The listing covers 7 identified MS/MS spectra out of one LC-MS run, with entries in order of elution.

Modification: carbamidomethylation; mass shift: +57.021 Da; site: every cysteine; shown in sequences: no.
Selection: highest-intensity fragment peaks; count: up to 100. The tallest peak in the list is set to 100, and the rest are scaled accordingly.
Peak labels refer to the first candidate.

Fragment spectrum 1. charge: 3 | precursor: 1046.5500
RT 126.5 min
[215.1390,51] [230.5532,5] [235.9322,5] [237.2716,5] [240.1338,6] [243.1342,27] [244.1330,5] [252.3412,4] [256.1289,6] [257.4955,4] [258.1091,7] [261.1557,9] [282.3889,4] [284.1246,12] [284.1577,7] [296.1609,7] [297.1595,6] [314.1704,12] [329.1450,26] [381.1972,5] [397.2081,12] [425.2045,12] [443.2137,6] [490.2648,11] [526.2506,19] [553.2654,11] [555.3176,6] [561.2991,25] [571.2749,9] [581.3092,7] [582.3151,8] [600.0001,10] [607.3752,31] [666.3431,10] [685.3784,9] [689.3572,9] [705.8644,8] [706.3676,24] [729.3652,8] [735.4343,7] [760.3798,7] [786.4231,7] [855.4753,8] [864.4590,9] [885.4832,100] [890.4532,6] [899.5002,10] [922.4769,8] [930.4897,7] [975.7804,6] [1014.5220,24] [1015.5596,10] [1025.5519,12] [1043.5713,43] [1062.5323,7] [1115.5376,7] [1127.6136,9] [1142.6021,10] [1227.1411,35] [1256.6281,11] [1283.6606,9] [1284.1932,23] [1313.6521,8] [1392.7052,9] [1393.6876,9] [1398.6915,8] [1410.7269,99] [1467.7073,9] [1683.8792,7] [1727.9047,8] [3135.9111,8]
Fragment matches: {"a2": 215.14, "b2": 243.13, "y2-NH3": 244.13, "internal EQ": 258.11, "y2": 261.16, "internal PGE": 284.12, "b3-H2O": 296.16, "b3": 314.17, "internal AEQ": 329.15, "internal LPGE": 397.21, "b4-H2O": 425.20, "b4": 443.21, "y4": 490.26, "internal PGELE": 526.25, "b5-H2O": 553.27, "y5": 561.30, "b5": 571.27, "b6-H2O": 666.34, "y6": 689.36, "y13^2+": 705.86, "y13^2+ M+1": 706.37, "y8": 885.48, "y9": 1014.52, "y10": 1127.61, "y23^2+": 1227.14, "y11": 1256.63, "y12": 1313.65, "y13-H2O": 1392.71, "y13-NH3": 1393.69, "y13": 1410.73}
Match: ELAEQLGLSTGEKEKLPGELEPVQATQNK with an M+1 precursor
Estimated confidence: 0.90
Modifications: none
Bond coverage: 15 of 28
Order taken from the database: E1-L2, G7-L16, P22-V23, T26-Q27, N28-K29

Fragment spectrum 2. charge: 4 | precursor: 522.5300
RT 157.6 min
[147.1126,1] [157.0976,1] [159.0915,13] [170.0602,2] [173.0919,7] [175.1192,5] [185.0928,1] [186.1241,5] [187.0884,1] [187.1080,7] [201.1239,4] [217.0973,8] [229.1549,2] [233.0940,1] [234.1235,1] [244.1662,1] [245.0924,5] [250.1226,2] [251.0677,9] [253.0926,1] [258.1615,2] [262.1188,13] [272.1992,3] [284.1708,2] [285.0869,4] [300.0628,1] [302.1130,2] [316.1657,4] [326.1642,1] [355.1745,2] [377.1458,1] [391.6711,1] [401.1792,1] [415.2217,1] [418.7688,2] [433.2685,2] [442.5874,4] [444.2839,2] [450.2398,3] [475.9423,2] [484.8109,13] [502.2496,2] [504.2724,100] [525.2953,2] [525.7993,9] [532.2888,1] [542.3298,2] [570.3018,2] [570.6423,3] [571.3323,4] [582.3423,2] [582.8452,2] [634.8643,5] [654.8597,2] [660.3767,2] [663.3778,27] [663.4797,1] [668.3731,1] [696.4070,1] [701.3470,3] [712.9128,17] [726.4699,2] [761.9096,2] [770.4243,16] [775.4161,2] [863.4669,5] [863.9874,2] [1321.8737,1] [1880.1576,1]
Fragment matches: {"imm. W": 159.09, "y1": 175.12, "a2": 234.12, "b2-NH3": 245.09, "b2": 262.12, "internal VWD": 401.18, "y11^3+": 442.59, "y7^2+": 484.81, "y8^2+": 542.33, "y4": 571.33, "y10^2+": 634.86, "y11-NH3^2+": 654.86, "y11^2+": 663.38, "y12^2+": 712.91, "y13-NH3^2+": 761.91, "y13^2+": 770.42, "b15^2+": 863.47}
Match: FNVWDVGGQDKIRPLWR with an M+1 precursor
Estimated confidence: 0.90
Modifications: none
Bond coverage: 10 of 16
Order taken from the database: F1-N2, V3-W4, G8-Q9, K11-R13, P14-L15

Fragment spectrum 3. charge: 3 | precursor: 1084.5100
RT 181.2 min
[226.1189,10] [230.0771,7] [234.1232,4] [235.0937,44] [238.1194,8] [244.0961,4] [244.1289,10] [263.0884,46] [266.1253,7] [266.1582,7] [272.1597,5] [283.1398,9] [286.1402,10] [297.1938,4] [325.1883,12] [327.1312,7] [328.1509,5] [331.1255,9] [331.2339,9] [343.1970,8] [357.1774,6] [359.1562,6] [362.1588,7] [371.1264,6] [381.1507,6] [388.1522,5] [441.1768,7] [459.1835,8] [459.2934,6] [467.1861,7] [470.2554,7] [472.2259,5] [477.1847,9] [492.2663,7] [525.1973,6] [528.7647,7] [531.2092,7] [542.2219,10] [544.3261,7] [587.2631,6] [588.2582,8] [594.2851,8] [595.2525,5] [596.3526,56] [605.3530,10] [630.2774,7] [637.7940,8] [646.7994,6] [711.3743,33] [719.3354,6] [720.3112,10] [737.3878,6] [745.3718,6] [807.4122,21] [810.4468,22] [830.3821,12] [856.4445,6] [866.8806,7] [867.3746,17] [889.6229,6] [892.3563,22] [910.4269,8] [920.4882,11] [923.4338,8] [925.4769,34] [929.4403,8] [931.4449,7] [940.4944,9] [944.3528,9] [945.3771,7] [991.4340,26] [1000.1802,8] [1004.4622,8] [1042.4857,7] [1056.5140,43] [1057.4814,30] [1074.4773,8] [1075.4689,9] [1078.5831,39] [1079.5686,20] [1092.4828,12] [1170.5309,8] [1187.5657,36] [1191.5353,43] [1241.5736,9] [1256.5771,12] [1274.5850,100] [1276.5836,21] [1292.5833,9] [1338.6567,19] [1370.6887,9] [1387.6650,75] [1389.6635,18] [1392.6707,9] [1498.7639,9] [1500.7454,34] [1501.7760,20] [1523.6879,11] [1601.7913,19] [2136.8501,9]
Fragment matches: {"internal ND": 230.08, "a2": 235.09, "internal DK": 244.13, "b2": 263.09, "internal HQ": 266.13, "internal TND": 331.13, "y3": 331.23, "internal VDK": 343.20, "internal DKD": 359.16, "b3": 362.16, "internal DHQ": 381.15, "y4": 459.29, "internal DVDH": 467.19, "b4": 477.18, "y9^2+": 528.76, "b5-H2O": 587.26, "b5-NH3": 588.26, "y10^2+": 594.29, "y5": 596.35, "y11^2+": 637.79, "b12^2+": 646.80, "y6": 711.37, "b6": 720.31, "y7": 810.45, "y16-H2O^2+": 856.44, "b17-H2O^2+": 866.88, "b17-NH3^2+": 867.37, "b8": 892.36, "b18-H2O^2+": 923.43, "y8": 925.48, "b9": 991.43, "y9": 1056.51, "b10-H2O": 1074.48, "b10": 1092.48, "y10-NH3": 1170.53, "y10": 1187.57, "b11": 1191.54, "y11-H2O": 1256.58, "y11": 1274.59, "b12": 1292.58, "y12": 1387.67, "y13": 1500.75, "y14": 1601.79}
Match: MMVDKDGDVTVTNDGATILSMMDVDHQIAK with an M+1 precursor
Estimated confidence: 0.85
Modifications: none
Bond coverage: 21 of 29
Order taken from the database: K5-D6, G7-D8, N13-A16, I28-K30

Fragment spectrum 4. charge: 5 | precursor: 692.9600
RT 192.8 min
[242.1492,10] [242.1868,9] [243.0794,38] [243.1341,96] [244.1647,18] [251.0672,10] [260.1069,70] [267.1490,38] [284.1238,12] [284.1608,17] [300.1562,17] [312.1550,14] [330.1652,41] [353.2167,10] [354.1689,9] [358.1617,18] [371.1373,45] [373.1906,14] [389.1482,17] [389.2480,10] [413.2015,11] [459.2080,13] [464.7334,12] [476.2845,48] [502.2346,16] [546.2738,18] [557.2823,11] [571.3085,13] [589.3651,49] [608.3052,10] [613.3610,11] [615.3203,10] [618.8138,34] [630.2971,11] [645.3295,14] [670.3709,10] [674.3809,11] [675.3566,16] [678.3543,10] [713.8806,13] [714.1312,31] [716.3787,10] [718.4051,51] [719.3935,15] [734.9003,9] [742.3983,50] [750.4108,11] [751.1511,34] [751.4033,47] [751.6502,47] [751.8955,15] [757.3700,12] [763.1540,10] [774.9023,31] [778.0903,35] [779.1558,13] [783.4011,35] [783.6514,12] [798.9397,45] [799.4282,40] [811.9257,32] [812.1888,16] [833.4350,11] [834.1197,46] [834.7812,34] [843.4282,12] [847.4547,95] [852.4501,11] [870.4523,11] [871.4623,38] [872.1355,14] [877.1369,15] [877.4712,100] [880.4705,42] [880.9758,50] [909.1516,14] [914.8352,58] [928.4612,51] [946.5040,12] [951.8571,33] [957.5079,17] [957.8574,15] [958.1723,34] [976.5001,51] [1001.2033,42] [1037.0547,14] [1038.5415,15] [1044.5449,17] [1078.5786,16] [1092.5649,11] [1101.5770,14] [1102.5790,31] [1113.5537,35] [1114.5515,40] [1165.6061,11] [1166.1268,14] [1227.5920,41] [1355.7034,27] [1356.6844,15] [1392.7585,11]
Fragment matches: {"internal IEG": 300.16, "b3-H2O": 312.16, "b3": 330.17, "internal DLE": 358.16, "internal EMQ-H2O": 371.14, "internal MQI": 373.19, "internal EMQ": 389.15, "y3": 389.25, "b4": 459.21, "y4": 476.28, "internal LEMQ": 502.23, "y9^2+": 557.28, "y5": 589.37, "y11^2+": 678.35, "y6": 718.41, "y12^2+": 742.40, "y13^2+": 798.94, "y21^3+": 834.12, "y7": 847.45, "y14-H2O^2+": 871.46, "y22^3+": 877.14, "y22^3+ M+1": 877.47, "y14^2+": 880.47, "y14^2+ M+1": 880.98, "y23^3+": 914.84, "y24^3+": 957.51, "y8": 976.50, "y25^3+": 1001.20, "y17^2+": 1037.05, "b18-NH3^2+": 1044.54, "y18-H2O^2+": 1092.56, "y18^2+": 1101.58, "y9": 1113.55, "y9 M+1": 1114.55, "y19^2+": 1165.61, "y10": 1227.59, "y11": 1355.70}
Match: TDLEMQIEGLKEELAYLKKNHEEEISTLR with an M+1 precursor
Estimated confidence: 0.85
Modifications: none
Bond coverage: 21 of 28
Order taken from the database: T1-L3, G9-L10, E13-A15, T27-R29

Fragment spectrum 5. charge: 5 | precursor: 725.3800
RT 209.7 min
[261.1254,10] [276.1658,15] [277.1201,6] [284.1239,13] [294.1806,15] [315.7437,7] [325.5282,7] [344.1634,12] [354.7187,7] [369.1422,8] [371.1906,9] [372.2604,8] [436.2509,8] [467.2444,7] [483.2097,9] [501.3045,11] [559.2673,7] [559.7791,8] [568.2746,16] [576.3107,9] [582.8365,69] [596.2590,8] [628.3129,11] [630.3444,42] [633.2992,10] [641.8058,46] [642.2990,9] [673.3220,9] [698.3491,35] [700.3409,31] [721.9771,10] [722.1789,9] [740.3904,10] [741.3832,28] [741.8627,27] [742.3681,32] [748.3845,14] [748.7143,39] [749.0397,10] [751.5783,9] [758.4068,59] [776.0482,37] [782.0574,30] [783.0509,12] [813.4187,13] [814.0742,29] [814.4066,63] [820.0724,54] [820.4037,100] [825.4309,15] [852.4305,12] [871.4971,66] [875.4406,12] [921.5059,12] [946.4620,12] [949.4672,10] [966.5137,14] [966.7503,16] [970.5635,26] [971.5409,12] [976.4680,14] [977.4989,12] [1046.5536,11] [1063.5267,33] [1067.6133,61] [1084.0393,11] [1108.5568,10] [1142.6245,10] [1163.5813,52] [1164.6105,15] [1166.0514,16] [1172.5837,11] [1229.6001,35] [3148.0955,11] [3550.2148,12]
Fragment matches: {"internal PPV": 294.18, "y6-NH3^2+": 371.19, "y3": 372.26, "y7^2+": 436.25, "b8^2+": 467.24, "y4": 501.30, "b10-H2O^2+": 559.27, "b10^2+": 568.27, "y10^2+": 582.84, "y5": 630.34, "b11-NH3^2+": 633.30, "b11^2+": 641.81, "b12^2+": 698.35, "y6-H2O": 740.39, "y6-NH3": 741.38, "b13^2+": 741.86, "b13^2+ M+1": 742.37, "b19^3+": 748.38, "b19^3+ M+1": 748.71, "y6": 758.41, "b20^3+": 782.06, "b14-H2O^2+": 814.41, "b21^3+": 820.07, "b7": 820.40, "b22^3+": 852.43, "y7": 871.50, "y8": 970.56, "y9": 1067.61, "b20-H2O^2+": 1163.58, "b20^2+": 1172.58, "b21^2+": 1229.60}
Match: KYEGGRELSDFISYLQREATNPPVIQEEKPK with an M+1 precursor
Estimated confidence: 0.90
Modifications: none
Bond coverage: 16 of 30
Order taken from the database: K1-E7, S9-D10, Y14-A19, K29-K31

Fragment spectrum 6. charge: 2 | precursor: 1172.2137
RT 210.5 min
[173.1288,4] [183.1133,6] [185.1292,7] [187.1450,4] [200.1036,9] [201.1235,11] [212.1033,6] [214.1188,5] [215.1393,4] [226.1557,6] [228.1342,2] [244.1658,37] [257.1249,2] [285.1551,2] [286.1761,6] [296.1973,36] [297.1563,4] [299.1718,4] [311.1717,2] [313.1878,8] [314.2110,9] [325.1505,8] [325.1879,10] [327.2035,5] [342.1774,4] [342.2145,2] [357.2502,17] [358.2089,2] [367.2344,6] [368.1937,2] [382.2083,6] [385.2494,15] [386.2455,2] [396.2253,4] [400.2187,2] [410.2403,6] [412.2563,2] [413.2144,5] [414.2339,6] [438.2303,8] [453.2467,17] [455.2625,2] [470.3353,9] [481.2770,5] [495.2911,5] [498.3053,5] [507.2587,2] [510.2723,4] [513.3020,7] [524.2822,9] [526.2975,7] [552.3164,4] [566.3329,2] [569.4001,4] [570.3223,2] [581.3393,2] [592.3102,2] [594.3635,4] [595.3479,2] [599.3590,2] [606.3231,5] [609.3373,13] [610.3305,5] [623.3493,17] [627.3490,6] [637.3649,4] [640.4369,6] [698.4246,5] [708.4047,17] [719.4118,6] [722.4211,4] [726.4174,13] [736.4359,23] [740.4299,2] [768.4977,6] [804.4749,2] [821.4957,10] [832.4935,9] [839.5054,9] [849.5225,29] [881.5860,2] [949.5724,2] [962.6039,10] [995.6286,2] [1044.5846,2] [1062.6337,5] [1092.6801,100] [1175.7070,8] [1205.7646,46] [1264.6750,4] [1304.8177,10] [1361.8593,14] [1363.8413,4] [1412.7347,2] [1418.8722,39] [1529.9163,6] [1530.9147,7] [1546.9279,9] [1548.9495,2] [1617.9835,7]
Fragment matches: {"internal GGV": 214.12, "y2-H2O": 226.16, "y2": 244.17, "internal AQG": 257.12, "internal TIA": 286.18, "internal QAV": 299.17, "internal IAQ": 313.19, "internal LPN": 325.19, "internal GGVL": 327.20, "internal QGGV": 342.18, "y3": 357.25, "internal GVLP": 367.23, "internal IQAV": 412.26, "internal TIAQ": 414.23, "internal PNIQ": 453.25, "y4": 470.34, "internal PNIQA": 524.28, "y5": 569.40, "internal PNIQAV": 623.35, "y6": 640.44, "y7": 768.50, "y8": 881.59, "y9": 995.63, "y10": 1092.68, "y11": 1205.76, "y12": 1304.82, "y13": 1361.86, "y14": 1418.87, "y15-NH3": 1529.92, "y15-NH3 M+1": 1530.91, "y15": 1546.93, "y16": 1617.98}
Match: LLGKVTIAQGGVLPNIQAVLLPK with an M+1 precursor
Estimated confidence: 0.90
Modifications: none
Bond coverage: 15 of 22
Order taken from the database: L1-I7, P22-K23

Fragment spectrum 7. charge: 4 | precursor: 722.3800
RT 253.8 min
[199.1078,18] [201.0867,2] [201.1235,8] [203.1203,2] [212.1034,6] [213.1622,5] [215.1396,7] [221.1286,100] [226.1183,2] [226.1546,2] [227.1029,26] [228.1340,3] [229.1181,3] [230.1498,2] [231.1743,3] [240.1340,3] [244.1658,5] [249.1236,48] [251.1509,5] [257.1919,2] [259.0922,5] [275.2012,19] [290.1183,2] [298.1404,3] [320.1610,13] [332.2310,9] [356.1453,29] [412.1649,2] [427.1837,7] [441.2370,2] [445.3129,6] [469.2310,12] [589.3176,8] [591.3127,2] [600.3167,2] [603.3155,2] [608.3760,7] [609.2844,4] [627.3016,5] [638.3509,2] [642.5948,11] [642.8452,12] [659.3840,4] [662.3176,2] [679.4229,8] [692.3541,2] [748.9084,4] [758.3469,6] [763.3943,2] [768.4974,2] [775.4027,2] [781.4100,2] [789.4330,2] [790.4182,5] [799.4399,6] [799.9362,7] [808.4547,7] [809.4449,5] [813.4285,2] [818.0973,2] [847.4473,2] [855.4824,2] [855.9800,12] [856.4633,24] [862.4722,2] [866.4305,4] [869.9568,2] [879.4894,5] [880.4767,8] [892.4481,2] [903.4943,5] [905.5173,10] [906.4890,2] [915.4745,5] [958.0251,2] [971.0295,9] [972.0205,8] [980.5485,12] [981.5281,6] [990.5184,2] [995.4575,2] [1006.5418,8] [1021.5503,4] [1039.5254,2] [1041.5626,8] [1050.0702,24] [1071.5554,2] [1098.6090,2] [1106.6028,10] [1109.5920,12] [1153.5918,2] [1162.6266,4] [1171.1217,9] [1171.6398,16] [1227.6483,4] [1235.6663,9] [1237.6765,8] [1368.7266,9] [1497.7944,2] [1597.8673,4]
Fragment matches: {"internal PE-CO": 199.11, "internal AE": 201.09, "internal IS": 201.12, "internal VL": 213.16, "internal LT": 215.14, "a2": 221.13, "internal PE": 227.10, "internal TK": 230.15, "b2": 249.12, "internal EE": 259.09, "internal SAM": 290.12, "internal APE": 298.14, "b3": 320.16, "y3": 332.23, "internal PEE": 356.15, "internal APEE": 427.18, "y4": 445.31, "internal PEEI": 469.23, "y5": 608.38, "internal PEEISA": 627.30, "y23^4+": 642.59, "y23^4+ M+1": 642.85, "y6": 679.42, "y13^2+": 748.91, "y14-H2O^2+": 790.42, "y14^2+": 799.44, "y14^2+ M+1": 799.94, "y7": 808.45, "y15-NH3^2+": 847.45, "y15^2+": 855.98, "y23^3+": 856.46, "y8-NH3": 862.47, "y8": 879.49, "b16-H2O^2+": 880.48, "y16^2+": 905.52, "y17^2+": 971.03, "y9": 980.55, "y18^2+": 1006.54, "y19-NH3^2+": 1041.56, "y19^2+": 1050.07, "y20^2+": 1106.60, "y10": 1109.59, "y21-NH3^2+": 1162.63, "y21^2+": 1171.12, "y22^2+": 1235.67, "y11": 1237.68, "y12": 1368.73, "y14": 1597.87}
Match: TFAPEEISAMVLTKMKETAEAYLGKK
Estimated confidence: 0.99
Modifications: none
Mass error: -0.3 ppm
Bond coverage: 22 of 25
Order taken from the database: T1-F2, G24-K26

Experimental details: Organism: Homo sapiens. The sample: material: colon mucosa biopsy (sigmoid); clinical group: ulcerative colitis (non-inflamed tissue); method: nanoLC C18, Q Exactive Plus, positive DDA, label-free. Cleaved with trypsin. Fragmented using HCD.